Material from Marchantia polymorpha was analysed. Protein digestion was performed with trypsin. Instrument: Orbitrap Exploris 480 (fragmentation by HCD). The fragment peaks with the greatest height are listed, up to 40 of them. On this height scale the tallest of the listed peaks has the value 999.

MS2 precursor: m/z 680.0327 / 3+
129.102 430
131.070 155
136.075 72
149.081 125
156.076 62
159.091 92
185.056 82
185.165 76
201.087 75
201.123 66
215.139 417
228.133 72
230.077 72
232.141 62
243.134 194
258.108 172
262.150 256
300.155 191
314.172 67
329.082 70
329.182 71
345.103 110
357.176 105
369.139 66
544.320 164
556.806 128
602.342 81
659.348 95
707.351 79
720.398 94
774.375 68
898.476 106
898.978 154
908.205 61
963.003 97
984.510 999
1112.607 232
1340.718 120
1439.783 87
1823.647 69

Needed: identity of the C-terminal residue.
Arginine, symbol R.

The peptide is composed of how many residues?
19 residues long.

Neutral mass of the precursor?
Computed: 2037.076 Da. Method: (m/z − 1.00728) × 3.

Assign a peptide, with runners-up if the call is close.
LEGAEVVDIKPLDDLGAQR
Probability correct: 99%
Other possibilities: none

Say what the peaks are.
y9 at 984.51 | a2 at 215.14 | y10 at 1112.61 | b2 at 243.13 | b3 at 300.16 | int EGA at 258.11 | y5 at 544.32 | y17++ iso1 at 898.98 | y10++ at 556.81 | y12 at 1340.72 | y17++ at 898.48 | int GAEV at 357.18 | y18++ at 963.00 | y6 at 659.35 | y13++ at 720.40 | y13 at 1439.78 | int AE at 201.09 | y7 at 774.38 | int VVD at 314.17

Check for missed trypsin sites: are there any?
Missed sites: 0.

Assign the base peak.
At m/z 984.510 the ion is y9, which denotes the last 9 residues (PLDDLGAQR), charge 1+.

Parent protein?
ERD4-related membrane protein (Mp_7g04480, A0AAF6BW37), residues 806 to 824 (shared; other genes: 1).